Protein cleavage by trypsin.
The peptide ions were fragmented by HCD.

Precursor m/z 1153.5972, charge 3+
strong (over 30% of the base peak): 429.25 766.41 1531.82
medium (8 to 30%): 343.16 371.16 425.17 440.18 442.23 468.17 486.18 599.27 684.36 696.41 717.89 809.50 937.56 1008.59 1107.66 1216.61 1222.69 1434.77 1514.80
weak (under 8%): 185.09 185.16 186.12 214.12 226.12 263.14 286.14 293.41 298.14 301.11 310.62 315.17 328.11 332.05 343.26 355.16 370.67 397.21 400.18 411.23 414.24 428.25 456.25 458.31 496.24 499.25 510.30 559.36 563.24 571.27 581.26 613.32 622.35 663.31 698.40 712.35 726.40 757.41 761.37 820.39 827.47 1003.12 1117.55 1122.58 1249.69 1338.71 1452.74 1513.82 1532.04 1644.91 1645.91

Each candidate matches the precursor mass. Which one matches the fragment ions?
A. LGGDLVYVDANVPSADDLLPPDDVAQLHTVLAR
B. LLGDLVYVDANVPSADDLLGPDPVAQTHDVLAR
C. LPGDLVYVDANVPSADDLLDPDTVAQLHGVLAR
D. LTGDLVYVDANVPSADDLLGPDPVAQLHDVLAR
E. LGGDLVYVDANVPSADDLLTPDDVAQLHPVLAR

A, that is, LGGDLVYVDANVPSADDLLPPDDVAQLHTVLAR. The matched b and y ions number 18 for A, 1 for B, 1 for C, 1 for D and 9 for E.

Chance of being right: 0.99
Ions assigned:
458.31 y4
559.36 y5
696.41 y6
809.50 y7
937.56 y8
1008.59 y9
1107.66 y10
1222.69 y11
1434.77 y13
717.89 y13++
1531.82 y14
766.41 y14++
1644.91 y15
1452.74 y27++
343.16 b4
456.25 b5
1117.55 b11
1216.61 b12
1513.82 y14-H2O
1514.80 y14-NH3
757.41 y14-H2O++
315.17 a4
428.25 a5
185.09 int PS
186.12 int NV-CO
214.12 int NV
263.14 int VY
286.14 int GDL
301.11 int DAN
328.11 int PDD
371.16 int PSAD
400.18 int VDAN
425.17 int PPDD
486.18 int PSADD
599.27 int PSADDL
1645.91 y15 M+1